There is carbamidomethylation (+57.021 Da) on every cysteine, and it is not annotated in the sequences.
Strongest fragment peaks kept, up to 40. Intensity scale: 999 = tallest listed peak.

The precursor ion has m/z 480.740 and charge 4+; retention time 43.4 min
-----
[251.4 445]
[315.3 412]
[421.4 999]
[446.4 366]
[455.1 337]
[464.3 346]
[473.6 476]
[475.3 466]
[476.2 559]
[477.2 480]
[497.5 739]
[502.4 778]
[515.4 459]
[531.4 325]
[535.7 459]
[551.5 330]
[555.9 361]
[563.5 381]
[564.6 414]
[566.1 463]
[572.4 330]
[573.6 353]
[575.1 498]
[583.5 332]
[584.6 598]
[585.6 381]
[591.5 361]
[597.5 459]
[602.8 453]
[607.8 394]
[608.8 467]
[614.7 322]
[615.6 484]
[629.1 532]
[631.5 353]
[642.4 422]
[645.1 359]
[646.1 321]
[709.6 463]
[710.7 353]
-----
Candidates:
* LHYDLLHHPYEPSGNK: confident, 99%
Elemental formula: C88H126N24O25; Share of listed intensity explained: 15%; Taxon: Homo sapiens; Specificity: one end was not made by the enzyme
Peak assignments:
b2 251.4
y8++ 446.4
y5 502.4
y10++ 583.5
y6 631.5
b5 642.4

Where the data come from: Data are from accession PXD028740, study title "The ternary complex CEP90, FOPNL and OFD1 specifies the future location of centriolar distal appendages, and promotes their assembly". The sample material stems from Homo sapiens. Experimental condition: strain: HEK293 Flp-In T-REx; material: centrosome-nucleus complexes; extract: streptavidin pull-down (BioID). The enzyme used for digestion was trypsin. The instrument in this experiment was Orbitrap Fusion; ions were fragmented by CID. Low-resolution MS/MS; allow 0.5 m/z on fragment masses.